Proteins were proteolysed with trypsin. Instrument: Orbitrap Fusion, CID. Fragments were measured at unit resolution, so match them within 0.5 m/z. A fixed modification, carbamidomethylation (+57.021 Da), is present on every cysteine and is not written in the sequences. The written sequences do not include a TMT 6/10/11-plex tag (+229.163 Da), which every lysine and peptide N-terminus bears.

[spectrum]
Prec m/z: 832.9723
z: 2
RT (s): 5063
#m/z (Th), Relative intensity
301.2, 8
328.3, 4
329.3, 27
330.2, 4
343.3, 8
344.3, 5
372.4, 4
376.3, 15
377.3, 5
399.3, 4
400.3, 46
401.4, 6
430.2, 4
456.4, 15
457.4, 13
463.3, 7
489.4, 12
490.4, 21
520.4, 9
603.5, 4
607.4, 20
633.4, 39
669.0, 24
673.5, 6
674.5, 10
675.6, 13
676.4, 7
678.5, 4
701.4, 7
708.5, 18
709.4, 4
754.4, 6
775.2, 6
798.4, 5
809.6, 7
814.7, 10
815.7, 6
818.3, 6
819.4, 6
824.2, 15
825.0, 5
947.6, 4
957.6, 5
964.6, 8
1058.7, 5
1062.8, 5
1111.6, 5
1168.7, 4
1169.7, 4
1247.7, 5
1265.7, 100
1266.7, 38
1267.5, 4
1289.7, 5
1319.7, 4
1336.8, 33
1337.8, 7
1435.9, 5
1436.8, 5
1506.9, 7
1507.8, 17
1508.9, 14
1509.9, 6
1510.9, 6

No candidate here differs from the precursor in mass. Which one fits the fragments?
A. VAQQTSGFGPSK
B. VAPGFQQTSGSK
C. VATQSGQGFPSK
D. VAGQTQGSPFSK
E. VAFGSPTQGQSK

B = VAPGFQQTSGSK.

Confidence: 99%
Ion assignments: 301.2 a1, 329.3 b1, 372.4 a2, 376.3 y1, 377.3 y1 isotope, 400.3 b2, 401.4 b2 isotope, 463.3 y2, 520.4 y3, 607.4 y4, 633.4 y10++, 669.0 y11++, 673.5 a5, 701.4 b5, 708.5 y5, 709.4 y5 isotope, 824.2 p-H2O++, 947.6 y7-NH3, 957.6 b7, 964.6 y7, 1058.7 b8, 1111.6 y8, 1168.7 y9, 1247.7 y10-H2O, 1265.7 y10, 1266.7 y10 isotope, 1289.7 b11, 1319.7 y11-NH3, 1336.8 y11, 1337.8 y11 isotope